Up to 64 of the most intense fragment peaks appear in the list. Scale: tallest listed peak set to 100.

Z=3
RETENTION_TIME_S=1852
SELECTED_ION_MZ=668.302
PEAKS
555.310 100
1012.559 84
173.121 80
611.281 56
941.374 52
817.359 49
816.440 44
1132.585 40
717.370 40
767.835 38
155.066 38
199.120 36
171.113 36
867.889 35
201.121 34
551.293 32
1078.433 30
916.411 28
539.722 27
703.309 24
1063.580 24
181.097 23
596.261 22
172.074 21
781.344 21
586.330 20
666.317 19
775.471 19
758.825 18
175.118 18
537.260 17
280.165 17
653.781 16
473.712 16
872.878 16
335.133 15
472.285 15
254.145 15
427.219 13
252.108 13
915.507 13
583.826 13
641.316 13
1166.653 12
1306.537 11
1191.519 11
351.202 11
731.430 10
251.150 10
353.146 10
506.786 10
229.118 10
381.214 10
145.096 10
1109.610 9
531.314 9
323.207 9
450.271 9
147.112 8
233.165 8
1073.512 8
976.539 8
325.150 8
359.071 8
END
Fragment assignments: 175.118 [y1 +R], 551.293 [y5], 666.317 [y6 +D], 781.344 [y7 +D], 941.374 [y8 +C[+57.0215]], 1078.433 [y9 +H], 539.722 [y9^2], 1191.519 [y10 +L], 596.261 [y10^2], 1306.537 [y11 +D], 653.781 [y11^2], 703.309 [y12^2 +V], 767.835 [y13^2 +E], 817.359 [y14^2 +V], 867.889 [y15^2 +T], 916.411 [y16^2 +P], 611.281 [y16^3], 172.074 [b2 +GN], 325.150 [y6-NH3^2], 758.825 [y13-H2O^2], 353.146 [b4-NH3], 427.219 [int. PTVE], 641.316 [int. PTVEVD]
Sequence: GNPTVEVDLHC[+57.0215]DDGTFAR
Match confidence: confident, 99%
Competing matches: none
Modified residues: carbamidomethylation on C11; Molecular formula: C83H127N25O31S; Calculated mass: 2001.8851 Da; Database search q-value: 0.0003; Measured neutral mass: 2001.884 Da; Stretches of unproven order: G1-N2, G14-A17

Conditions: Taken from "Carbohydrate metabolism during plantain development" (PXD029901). Derived from Musa AAB Group. The sample: material: fruit pulp; extract: phenol extraction, ammonium acetate precipitation, tryptic digest. The protease here was trypsin. Instrument = Q Exactive.